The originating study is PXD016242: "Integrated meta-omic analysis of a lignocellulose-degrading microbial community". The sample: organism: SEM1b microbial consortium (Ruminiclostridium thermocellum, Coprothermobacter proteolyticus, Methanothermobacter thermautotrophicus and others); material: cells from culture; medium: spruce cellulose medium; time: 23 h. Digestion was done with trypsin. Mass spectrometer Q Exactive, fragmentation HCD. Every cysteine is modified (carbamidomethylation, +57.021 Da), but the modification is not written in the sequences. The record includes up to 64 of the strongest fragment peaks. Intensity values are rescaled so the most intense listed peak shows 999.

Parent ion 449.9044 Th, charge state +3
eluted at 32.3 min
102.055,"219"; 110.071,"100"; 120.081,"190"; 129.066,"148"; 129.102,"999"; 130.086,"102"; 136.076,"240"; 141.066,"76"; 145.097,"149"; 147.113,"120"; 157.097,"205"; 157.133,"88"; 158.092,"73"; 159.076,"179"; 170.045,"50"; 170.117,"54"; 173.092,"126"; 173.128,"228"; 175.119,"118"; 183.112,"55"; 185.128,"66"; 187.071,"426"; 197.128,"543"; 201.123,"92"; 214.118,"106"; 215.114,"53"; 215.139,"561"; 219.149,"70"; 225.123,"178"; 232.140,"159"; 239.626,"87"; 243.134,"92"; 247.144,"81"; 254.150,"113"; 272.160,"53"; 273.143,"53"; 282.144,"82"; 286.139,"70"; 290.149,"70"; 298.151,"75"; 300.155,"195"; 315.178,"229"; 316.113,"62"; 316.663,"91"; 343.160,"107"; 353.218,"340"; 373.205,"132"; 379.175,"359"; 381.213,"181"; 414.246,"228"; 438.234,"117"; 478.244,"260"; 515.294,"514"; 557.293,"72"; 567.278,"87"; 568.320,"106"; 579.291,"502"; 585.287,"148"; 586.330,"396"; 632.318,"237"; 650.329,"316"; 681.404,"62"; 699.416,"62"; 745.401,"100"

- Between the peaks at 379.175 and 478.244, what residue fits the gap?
  A residue mass of 99.068, that of valine (V), matches the observed gap of 99.069.

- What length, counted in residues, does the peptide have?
  It has 13 residues.

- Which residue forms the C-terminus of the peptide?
  That is arginine (R).

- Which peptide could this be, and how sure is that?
  EIGVGEIATVM(ox)GR
Posterior probability: 99%
Lower-ranked matches: none in contention

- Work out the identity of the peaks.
  - a1, 102.06
- y1-NH3, 158.09
- y1, 175.12
- int. GVG, 214.12
- y2-NH3, 215.11
- a2, 215.14
- b2-H2O, 225.12
- y2, 232.14
- y4++, 239.63
- b2, 243.13
- a3, 272.16
- b3-H2O, 282.14
- int. VGE, 286.14
- y5++, 290.15
- b3, 300.16
- y3-CH4SO, 315.18
- y6-H2O++, 316.66
- int. GVGE, 343.16
- y7-H2O++, 373.21
- y3, 379.18
- b4-H2O, 381.21
- y4-CH4SO, 414.25
- b5-H2O, 438.23
- y4, 478.24
- y5-CH4SO, 515.29
- a6, 557.29
- b6-H2O, 567.28
- y5, 579.29
- b6, 585.29
- y6-CH4SO, 586.33
- y6-H2O, 632.32
- y6, 650.33
- y7-CH4SO, 699.42
- y7-H2O, 745.40

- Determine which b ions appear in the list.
  b2, b3 and b6.

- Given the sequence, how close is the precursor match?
  Calculated m/z: 449.9027; error: +3.7 ppm.